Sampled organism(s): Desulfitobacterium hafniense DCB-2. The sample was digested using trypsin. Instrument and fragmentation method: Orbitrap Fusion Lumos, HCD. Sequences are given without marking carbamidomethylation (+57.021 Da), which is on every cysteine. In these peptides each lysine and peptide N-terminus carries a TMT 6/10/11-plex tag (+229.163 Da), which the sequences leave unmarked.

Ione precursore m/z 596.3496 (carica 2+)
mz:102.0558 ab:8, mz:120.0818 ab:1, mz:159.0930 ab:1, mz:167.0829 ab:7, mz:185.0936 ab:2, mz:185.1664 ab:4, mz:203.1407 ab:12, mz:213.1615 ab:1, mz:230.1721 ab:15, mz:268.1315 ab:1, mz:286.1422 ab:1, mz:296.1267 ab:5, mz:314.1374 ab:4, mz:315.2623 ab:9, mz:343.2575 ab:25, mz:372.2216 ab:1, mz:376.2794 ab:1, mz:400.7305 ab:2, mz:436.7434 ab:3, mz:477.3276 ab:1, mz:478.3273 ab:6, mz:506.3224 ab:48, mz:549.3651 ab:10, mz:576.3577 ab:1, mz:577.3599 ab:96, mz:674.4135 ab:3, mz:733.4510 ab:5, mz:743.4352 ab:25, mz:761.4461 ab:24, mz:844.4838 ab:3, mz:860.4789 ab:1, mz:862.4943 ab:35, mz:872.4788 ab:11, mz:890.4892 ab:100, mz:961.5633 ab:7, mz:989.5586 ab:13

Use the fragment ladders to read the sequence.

Precursor m/z 596.3496, charge 2+, neutral mass 1190.685 Da.

b-ion ladder, read starting at the N-terminus, from a single proton (1.007):
b1 343.2575: +342.2502 = L/I with the terminal +229.16
b2 506.3224: +163.0649 = Y
b3 577.3599: +71.0375 = A
b4 674.4135: +97.0536 = P
b5 761.4461: +87.0326 = S
b6 890.4892: +129.0431 = E
b7 989.5586: +99.0694 = V
Gap from the last b ion to MH+ - H2O: 184.12 = a mass that would fit A + L/I

What the steps support is LYAPSEV[184.12 Da]; they leave the rest open. I and L are not distinguished.

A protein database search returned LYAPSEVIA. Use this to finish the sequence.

184.12: IA, 184.121 by calculation
Whole peptide: calculated 1190.675 Da, measured 1190.685.

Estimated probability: 0.99
Explained peaks: 102.0558 imm. E | 167.0829 int(PS-H2O) | 185.0936 int(PS) | 185.1664 int(VI-CO) | 203.1407 y2 | 213.1615 int(VI) | 230.1721 intact tag | 296.1267 int(PSE-H2O) | 314.1374 int(PSE) | 315.2623 a1 | 343.2575 b1 | 478.3273 a2 | 506.3224 b2 | 549.3651 a3 | 577.3599 b3 | 674.4135 b4 | 733.4510 a5 | 743.4352 b5-H2O | 761.4461 b5 | 862.4943 a6 | 872.4788 b6-H2O | 890.4892 b6 | 961.5633 a7 | 989.5586 b7